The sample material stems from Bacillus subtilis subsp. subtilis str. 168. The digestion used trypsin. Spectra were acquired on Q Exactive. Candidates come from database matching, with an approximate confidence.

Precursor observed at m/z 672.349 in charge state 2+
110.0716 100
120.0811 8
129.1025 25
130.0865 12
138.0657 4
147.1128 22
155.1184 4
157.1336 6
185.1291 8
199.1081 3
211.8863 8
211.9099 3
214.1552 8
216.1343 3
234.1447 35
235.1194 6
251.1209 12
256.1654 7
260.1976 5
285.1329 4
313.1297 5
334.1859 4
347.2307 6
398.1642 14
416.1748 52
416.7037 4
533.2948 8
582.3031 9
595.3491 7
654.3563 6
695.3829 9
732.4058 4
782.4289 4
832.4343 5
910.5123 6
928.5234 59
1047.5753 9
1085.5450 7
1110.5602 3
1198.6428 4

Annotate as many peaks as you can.
mz,ion
110.0716,imm. H
120.0811,imm. F
129.1025,y1-H2O
130.0865,y1-NH3
147.1128,y1
216.1343,y2-H2O
234.1447,y2
235.1194,int. HP
251.1209,a2
285.1329,int. FH
334.1859,int. HPV
347.2307,y3
398.1642,b3-H2O
416.1748,b3
416.7037,b7-H2O(2+)
533.2948,y9(2+)
582.3031,int. PVHTF
595.3491,y5
695.3829,int. PVHTFI
732.4058,y6
910.5123,y8-H2O
928.5234,y8
1047.5753,y9-H2O
1110.5602,b9

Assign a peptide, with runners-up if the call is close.
MFHPVHTFISK [confident]

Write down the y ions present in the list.
y1, y2, y3, y5, y6, y8 and y9.

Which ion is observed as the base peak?
For m/z 110.0716, the assignment is imm. H: the immonium ion of histidine.

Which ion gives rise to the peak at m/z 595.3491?
m/z 595.3491 is due to y5, that is, the last 5 residues (TFISK), charge 1+.

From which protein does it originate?
Nicotinate phosphoribosyltransferase (pncB, O32090), residues 396 to 406.